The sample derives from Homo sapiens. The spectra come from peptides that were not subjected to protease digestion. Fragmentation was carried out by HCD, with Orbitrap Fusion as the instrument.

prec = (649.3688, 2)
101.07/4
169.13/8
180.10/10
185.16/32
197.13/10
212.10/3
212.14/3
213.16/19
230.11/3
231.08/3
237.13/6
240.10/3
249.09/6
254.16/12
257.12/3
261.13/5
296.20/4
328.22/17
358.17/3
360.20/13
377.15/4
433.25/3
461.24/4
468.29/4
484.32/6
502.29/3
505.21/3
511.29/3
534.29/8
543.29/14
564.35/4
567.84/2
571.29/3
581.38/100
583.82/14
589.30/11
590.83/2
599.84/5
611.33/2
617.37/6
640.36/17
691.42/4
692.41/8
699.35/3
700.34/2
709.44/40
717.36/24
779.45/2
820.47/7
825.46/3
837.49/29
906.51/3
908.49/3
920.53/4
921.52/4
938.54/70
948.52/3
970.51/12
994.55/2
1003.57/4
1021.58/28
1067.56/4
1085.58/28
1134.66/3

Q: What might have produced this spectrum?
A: VLM[+15.9949]TQQPRPVL, probability 99%

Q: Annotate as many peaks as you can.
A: imm Q 101.07 | int PV-CO 169.13 | a2 185.16 | int PV 197.13 | int TQ-H2O 212.10 | b2 213.16 | int TQ 230.11 | int M[+15.9949]T-H2O 231.08 | int M[+15.9949]T 249.09 | int PR 254.16 | int QQ 257.12 | int LM[+15.9949] 261.13 | b3-CH4SO 296.20 | y3 328.22 | int TQQ 358.17 | b3 360.20 | int M[+15.9949]TQ 377.15 | b4 461.24 | y4 484.32 | int M[+15.9949]TQQ 505.21 | y9-CH4SO(2+) 511.29 | b9(2+) 534.29 | y9(2+) 543.29 | y5-NH3 564.35 | y10-CH4SO(2+) 567.84 | b5-H2O 571.29 | y5 581.38 | b10(2+) 583.82 | b5 589.30 | y10-H2O(2+) 590.83 | y10(2+) 599.84 | precursor-CH4SO(2+) 617.37 | precursor-H2O(2+) 640.36 | y6-NH3 692.41 | b6-H2O 699.35 | b6-NH3 700.34 | y6 709.44 | b6 717.36 | y7-NH3 820.47 | y7 837.49 | b8-CH4SO 906.51 | y8-H2O 920.53 | y8-NH3 921.52 | y8 938.54 | b8 970.51 | b9-CH4SO 1003.57 | y9-CH4SO 1021.58 | b9 1067.56 | y9 1085.58 | y10-CH4SO 1134.66

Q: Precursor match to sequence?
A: Calculation gives m/z 649.3685, hence an error of +0.5 ppm.